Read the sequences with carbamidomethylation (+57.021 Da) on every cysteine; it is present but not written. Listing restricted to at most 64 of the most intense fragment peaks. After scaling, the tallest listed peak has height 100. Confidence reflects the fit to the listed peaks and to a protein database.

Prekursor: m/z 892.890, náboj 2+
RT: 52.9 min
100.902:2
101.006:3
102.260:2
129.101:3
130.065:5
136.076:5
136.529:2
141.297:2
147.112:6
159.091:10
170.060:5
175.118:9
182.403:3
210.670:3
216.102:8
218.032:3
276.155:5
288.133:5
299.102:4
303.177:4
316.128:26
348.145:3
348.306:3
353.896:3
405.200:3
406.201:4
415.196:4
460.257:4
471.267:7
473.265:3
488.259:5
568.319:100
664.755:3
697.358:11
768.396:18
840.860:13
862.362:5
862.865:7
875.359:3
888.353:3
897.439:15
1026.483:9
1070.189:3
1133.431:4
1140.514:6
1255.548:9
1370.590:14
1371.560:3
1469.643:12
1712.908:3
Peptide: WEVDDNEEAEPPAQR [99%]
Chemical formula: C75H109N21O30
Calculated monoisotopic mass: 1783.7649 Da
Intensity explained: 65%
Bond coverage: 12 of 14
Order not fixed by the main ion series: W1-E2, P12-A13
Peak annotations:
568.32 y5
316.13 b2
768.40 y7
897.44 y8
1370.59 y12
1469.64 y13
697.36 y6
159.09 imm. W
175.12 y1
1255.55 y11
1026.48 y9
471.27 y4
1140.51 y10
288.13 a2
303.18 y2
415.20 b3

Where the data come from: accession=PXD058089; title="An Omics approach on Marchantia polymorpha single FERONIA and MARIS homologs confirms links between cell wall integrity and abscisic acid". Sample organism: Marchantia polymorpha. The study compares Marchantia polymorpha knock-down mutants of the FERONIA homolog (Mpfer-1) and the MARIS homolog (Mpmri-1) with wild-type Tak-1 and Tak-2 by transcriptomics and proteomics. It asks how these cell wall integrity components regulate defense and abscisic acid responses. Conditions of this sample: run type: fraction series; material: thallus with rhizoids; pooled conditions: Tak-1, Tak-2, Mpfer-1, Mpmri-1; extract: strong cation exchange fractionation; fraction: SCX fraction 5. Digest: trypsin. Which instrument and fragmentation? Q Exactive Plus and HCD.